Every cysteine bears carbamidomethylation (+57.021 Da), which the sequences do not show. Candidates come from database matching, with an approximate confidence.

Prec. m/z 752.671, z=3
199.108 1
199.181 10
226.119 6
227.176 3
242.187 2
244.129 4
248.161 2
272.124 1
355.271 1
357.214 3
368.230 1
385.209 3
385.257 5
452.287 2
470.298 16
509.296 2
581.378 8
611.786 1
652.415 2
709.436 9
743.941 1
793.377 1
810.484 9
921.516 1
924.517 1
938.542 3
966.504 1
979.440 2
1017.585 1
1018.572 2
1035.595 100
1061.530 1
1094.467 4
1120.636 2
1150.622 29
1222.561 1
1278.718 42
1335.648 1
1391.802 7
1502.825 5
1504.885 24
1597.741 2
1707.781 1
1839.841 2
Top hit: ESAENQFDLKDGEMDDAITK
Probability correct: 90%
Next best: nothing close
Chemical formula: C93H146N24O39S; Calculated monoisotopic mass: 2254.9900 Da; Observed mass: 2254.991 Da
Labelled peaks: y10 1094.47 | y9 979.44 | y16 1839.84 | y14 1597.74 | y2 248.16 | y12 1335.65 | y7 793.38 | y15-H2O 1707.78 | y11 1222.56 | y11++ 611.79

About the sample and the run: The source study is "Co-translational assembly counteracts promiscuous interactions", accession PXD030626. Biological source: Saccharomyces cerevisiae. Experimental condition: material: affinity pull-down eluate. The peptides come from proteins digested with trypsin. The instrument used was Orbitrap Fusion Lumos. Peaks come from MaxQuant's processed lists, in which most multiply charged fragments are given as 1+.